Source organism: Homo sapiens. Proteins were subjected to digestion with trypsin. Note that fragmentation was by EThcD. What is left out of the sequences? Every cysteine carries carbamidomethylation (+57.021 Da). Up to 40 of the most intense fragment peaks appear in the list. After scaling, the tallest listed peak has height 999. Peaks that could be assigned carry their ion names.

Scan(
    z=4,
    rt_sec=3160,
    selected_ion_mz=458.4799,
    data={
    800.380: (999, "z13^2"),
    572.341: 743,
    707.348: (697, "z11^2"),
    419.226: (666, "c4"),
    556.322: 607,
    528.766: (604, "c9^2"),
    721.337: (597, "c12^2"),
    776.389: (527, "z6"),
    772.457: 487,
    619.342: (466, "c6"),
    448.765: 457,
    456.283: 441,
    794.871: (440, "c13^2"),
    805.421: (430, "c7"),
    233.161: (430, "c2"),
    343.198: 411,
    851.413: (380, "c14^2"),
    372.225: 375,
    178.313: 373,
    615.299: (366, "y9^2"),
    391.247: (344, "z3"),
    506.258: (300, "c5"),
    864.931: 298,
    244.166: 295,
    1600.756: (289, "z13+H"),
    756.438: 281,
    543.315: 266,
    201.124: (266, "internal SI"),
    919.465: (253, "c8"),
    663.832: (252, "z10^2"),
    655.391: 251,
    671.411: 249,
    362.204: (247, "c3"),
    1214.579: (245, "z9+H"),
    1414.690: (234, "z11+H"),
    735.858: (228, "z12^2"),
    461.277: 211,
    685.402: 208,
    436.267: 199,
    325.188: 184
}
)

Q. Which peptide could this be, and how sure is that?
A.
  SKEGSIWNHQPCFLK, probability 0.99

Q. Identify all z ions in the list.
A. z3, z6, z10, z11, z12 and z13.

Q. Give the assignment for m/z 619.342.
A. m/z 619.342: c6, the first 6 residues (SKEGSI), charge 1+.

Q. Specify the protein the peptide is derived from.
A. Vesicular integral-membrane protein VIP36 (LMAN2, Q12907), residues 96 to 110.

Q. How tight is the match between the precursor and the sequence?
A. The mass error is +1.2 ppm, as the calculated m/z is 458.4793.